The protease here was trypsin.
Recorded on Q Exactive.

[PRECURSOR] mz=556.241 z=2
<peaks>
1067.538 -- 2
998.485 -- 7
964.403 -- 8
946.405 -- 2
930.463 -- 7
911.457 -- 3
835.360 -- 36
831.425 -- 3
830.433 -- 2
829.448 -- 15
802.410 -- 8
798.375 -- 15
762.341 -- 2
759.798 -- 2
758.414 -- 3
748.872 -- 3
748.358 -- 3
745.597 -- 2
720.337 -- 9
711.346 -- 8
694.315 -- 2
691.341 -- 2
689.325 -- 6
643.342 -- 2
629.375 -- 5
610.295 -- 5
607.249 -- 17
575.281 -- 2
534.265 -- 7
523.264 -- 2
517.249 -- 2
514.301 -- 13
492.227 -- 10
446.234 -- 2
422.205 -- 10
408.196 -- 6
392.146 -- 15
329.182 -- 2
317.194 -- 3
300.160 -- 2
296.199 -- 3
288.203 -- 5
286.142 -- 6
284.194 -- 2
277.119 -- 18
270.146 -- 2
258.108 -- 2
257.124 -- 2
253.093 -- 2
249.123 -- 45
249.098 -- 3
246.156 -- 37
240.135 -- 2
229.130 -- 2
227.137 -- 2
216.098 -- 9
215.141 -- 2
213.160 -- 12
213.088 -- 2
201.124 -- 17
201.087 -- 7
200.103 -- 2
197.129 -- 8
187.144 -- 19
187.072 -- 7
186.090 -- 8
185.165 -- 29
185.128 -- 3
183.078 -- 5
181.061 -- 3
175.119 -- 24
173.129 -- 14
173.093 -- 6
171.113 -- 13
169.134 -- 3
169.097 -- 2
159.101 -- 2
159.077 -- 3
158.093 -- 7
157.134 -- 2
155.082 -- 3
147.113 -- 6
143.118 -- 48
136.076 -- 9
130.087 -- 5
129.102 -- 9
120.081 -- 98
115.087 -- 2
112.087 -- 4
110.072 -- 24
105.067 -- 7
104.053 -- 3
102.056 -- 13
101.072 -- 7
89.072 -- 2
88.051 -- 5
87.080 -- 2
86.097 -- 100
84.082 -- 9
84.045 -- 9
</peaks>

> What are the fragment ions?
y1+ (175.119), y2+ (246.156), y4+ (492.227), y5+ (607.249), y6+ (720.337), y7+ (835.360), y8+ (964.403), b2+ (277.119), b3+ (392.146), y1-NH3+ (158.093), y2-NH3+ (229.130), y8-H2O+ (946.405), a2+ (249.123), DA-CO internal (159.077), DA internal (187.072), imm(E-H2O) (84.045), imm(L/I) (86.097), imm(E) (102.056), imm(M) (104.053), imm(R-NH3) (112.087), imm(F) (120.081)

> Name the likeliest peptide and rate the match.
#1 FEDIDMDAR 99%
Another precursor seems to contribute: AVDALEHQINEEAAR, 3+, precursor 555.94. Ions: b2+ (171.113), b3+ (286.142), y3+ (317.194), y4+ (446.234), y5+ (575.281), y6+ (689.325), y7+ (802.410), y8+ (930.463)